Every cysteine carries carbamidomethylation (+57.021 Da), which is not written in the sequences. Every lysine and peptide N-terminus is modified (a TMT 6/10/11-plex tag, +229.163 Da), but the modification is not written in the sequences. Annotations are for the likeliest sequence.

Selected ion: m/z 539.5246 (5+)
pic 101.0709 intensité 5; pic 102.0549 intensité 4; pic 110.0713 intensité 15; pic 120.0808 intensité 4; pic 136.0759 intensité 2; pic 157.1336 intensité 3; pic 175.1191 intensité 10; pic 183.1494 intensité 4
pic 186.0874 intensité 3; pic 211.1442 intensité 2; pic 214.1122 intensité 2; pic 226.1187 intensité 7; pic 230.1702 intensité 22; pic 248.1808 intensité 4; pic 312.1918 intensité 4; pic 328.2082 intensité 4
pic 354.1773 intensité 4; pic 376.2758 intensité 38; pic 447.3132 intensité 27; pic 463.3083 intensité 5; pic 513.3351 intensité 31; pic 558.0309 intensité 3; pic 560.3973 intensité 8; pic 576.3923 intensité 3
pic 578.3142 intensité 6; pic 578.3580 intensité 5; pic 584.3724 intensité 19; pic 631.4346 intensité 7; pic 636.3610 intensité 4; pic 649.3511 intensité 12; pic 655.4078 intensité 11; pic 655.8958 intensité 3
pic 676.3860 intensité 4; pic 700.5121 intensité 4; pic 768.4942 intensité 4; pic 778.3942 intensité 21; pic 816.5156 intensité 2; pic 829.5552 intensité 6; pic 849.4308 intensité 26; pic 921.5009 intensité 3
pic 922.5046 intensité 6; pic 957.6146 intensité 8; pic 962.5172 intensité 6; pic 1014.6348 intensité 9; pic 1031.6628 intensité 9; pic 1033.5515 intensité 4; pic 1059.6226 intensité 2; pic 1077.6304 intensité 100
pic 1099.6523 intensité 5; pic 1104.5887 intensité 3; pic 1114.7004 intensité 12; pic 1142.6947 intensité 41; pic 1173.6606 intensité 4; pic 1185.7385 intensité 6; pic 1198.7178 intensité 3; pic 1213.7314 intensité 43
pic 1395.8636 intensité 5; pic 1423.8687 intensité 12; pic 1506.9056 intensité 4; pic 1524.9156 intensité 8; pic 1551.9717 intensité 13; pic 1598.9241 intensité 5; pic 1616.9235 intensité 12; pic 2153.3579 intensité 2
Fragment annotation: 376.2758 -> y1, 447.3132 -> y2, 560.3973 -> y3, 631.4346 -> y4, 816.5156 -> y6, 700.5121 -> b2, 829.5552 -> b3, 957.6146 -> b4, 1014.6348 -> b5, 1142.6947 -> b6, 1213.7314 -> b7, 655.8958 -> b8++, 1423.8687 -> b9, 1524.9156 -> b10, 1506.9056 -> b10-H2O, 1114.7004 -> a6, 1185.7385 -> a7, 312.1918 -> int PIT, 354.1773 -> int PQQ, 101.0709 -> imm Q, 102.0549 -> imm E, 230.1702 -> whole tag
Proposed peptides:
#1 LKEQGQAPITPQQGQALAK	99%
PTMs: only the fixed ones
Formula: C111[13C]12H208N29[15N]3O34
Calculated monoisotopic mass: 2692.5844 Da
Precursor mass error: +0.8 ppm
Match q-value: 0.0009
Precursor neutral mass: 2692.587 Da

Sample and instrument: Taxon: Homo sapiens. Proteolysis: trypsin. The measurements were made on Q Exactive HF-X. Fragments with a clear isotope pattern were recalculated as singly charged ions.